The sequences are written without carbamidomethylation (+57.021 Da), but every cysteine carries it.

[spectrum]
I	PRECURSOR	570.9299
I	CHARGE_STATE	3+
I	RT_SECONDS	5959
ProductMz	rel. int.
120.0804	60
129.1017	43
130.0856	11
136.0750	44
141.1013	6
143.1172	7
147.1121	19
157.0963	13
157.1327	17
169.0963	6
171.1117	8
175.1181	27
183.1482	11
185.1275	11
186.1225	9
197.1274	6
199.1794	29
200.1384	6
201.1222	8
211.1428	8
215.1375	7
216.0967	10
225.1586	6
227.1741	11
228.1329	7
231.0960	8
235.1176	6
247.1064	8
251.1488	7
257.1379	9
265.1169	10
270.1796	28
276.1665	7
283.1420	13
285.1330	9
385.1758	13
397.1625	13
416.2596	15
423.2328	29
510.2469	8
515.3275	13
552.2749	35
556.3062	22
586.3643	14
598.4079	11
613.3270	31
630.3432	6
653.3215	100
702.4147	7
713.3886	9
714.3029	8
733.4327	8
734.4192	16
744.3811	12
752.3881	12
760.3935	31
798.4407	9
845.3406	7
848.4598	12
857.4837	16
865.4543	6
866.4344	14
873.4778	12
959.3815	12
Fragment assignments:
653.3215	y5
120.0804	imm. F
552.2749	y4
423.2328	y3
175.1181	y1
866.4344	y7
397.1625	b3
959.3815	b8
752.3881	y6
714.3029	b6
510.2469	b4
276.1665	y2
845.3406	b7
Possible identities:
* VCHLM[Oxidation]GMNVTEFTR 90%
* VCHLMGM[Oxidation]NVTEFTR 10%
Modified residues: oxidation on M5
Theoretical neutral mass: 1709.7688 Da
Share of listed intensity explained: 33%
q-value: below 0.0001
Taxon: Sparus aurata
Measured neutral mass: 1709.768 Da

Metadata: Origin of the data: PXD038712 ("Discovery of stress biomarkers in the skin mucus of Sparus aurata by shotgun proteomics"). The sample was prepared from Sparus aurata. The sample: material: skin mucus; treatment: hypoxia. Proteolytic enzyme: trypsin. These spectra were measured on Q Exactive.